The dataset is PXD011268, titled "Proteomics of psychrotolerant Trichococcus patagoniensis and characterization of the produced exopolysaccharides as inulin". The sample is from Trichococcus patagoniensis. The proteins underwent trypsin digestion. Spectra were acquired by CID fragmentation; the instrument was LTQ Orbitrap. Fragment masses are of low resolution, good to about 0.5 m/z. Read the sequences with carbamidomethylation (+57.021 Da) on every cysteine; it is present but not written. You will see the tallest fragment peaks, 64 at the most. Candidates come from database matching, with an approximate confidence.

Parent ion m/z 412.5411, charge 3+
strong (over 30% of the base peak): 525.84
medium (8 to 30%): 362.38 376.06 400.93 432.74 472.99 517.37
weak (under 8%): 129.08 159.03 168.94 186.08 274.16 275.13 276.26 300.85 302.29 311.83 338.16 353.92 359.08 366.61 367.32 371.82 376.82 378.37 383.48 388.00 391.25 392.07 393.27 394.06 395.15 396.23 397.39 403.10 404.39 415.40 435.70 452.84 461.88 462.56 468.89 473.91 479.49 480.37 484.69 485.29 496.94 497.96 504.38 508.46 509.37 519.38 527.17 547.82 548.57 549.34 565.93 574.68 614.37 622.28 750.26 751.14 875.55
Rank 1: GKWNQHFYR
Confidence in the match: 99%
Mods: none; Precursor error: +1.5 ppm; Matched intensity: 50%; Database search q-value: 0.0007; Protein match: Probable GTP-binding protein EngB (engB, A0A2T5ILL3); Taxon: Trichococcus patagoniensis; Residues whose order the peaks leave open: G1-K2, N4-Q5, Y8-R9
Peak assignments: b2 186.08, y4++ 311.83, y2 338.16, b6++ or y5++ 376.06, y6++ 432.74, y3 485.29, y7-NH3++ 517.37, y7++ 525.84, y4 622.28